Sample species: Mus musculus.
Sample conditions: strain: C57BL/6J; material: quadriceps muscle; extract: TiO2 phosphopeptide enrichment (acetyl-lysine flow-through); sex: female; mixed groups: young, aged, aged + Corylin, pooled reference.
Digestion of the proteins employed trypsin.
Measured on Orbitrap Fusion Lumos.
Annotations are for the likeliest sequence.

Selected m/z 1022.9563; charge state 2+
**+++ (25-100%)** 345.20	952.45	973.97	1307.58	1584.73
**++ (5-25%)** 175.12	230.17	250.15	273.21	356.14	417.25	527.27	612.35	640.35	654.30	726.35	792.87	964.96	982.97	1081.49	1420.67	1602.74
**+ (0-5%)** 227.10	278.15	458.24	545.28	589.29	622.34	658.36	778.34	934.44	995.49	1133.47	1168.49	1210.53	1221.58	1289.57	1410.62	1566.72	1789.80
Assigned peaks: y1+ +R 175.12, y3+ +LE 417.25, y5+ +GD 589.29, y6+ +H 726.35, y8+ +PE 952.45, y9+ +E 1081.49, y10+ +E 1210.53, y11+ +P 1307.58, y11++ 654.30, y12+ +I 1420.67, y8-H2O+ 934.44, y11-H2O+ 1289.57, p-H3PO4++ 973.97, internal PEE 356.14, whole tag 230.17
Candidate: [TMT6plex]-MPS[Phospho]IPEEPEHGDLER (99%)
Modified residues: a TMT 6/10/11-plex tag on the N-terminus and phosphorylation on S3
Molecular formula: C81[13C]4H135N21[15N]O32PS
Bonds covered: 9 of 14
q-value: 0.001
From protein: Striated muscle-specific serine/threonine-protein kinase (Speg, Q62407)
Residues: 1175-1189
Measured neutral mass: 2043.898 Da
Order not fixed by the main ion series: M1-S3, P8-E9, G11-D12, L13-E14